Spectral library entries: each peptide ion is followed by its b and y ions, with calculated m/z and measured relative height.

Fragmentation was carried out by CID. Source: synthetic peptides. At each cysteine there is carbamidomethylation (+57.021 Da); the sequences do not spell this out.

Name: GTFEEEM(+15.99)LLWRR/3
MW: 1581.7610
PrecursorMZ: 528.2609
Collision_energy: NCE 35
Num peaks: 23
159.076 2 b2
166.114 1 y2++
175.119 1 y1
259.153 1 y3++
306.145 1 b3
315.695 1 y4++
331.220 1 y2
372.237 1 y5++
435.187 3 b4
445.755 2 y6++
510.276 9 y7++
517.299 1 y3
564.230 1 b5
574.798 19 y8++
630.383 2 y4
639.319 37 y9++
693.273 1 b6
712.853 100 y10++
743.468 1 y5
840.308 1 b7
953.392 1 b8
1066.476 1 b9
1252.555 1 b10

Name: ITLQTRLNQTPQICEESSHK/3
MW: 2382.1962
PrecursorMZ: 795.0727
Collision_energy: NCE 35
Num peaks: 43
284.172 3 y2
294.143 2 y5++
328.223 1 b3
357.219 2 b6++
371.204 4 y3
456.282 5 b4
458.236 12 y4
495.221 9 y8++
534.812 20 b9++
557.329 4 b5
559.251 9 y9++
585.336 20 b10++
587.278 10 y5
607.777 82 y10++
658.301 20 y11++
697.891 8 b12++
713.430 21 b6
716.321 15 y6
754.433 18 b13++
779.352 11 y13++
826.515 17 b7
834.448 8 b14++
835.894 7 y14++
876.352 46 y7
940.557 17 b8
963.491 2 b16++
964.468 26 y16++
989.436 33 y8
1007.007 6 b17++
1050.523 4 b18++
1068.616 24 b9
1085.039 36 y18++
1117.494 11 y9
1119.053 10 b19++
1135.563 6 y19++
1169.664 73 b10
1214.547 100 y10
1266.716 1 b11
1315.595 10 y11
1394.775 3 b12
1443.653 4 y12
1507.859 2 b13
1557.696 1 y13

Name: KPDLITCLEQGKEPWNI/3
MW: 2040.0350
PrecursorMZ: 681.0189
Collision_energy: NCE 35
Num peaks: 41
226.155 1 b2
246.145 6 y2
284.179 2 b5++
334.703 1 b6++
341.182 1 b3
414.718 1 b7++
422.222 1 y7++
432.224 1 y3
454.266 3 b4
471.260 6 b8++
486.251 12 y8++
529.277 29 y4
535.781 27 b9++
550.772 9 y9++
567.350 12 b5
599.810 28 b10++
607.314 6 y10++
628.321 16 b11++
658.320 13 y5
668.398 4 b6
687.330 1 y11++
692.369 9 b12++
737.853 3 y12++
756.890 90 b13++
786.414 8 y6
794.395 4 y13++
805.416 7 b14++
828.428 6 b7
843.436 27 y7
898.456 96 b15++
908.451 2 y15++
941.512 9 b8
955.477 100 b16++
971.495 14 y8
1070.555 11 b9
1100.537 3 y9
1198.614 2 b10
1213.621 1 y10
1255.635 1 b11
1383.730 1 b12
1512.773 1 b13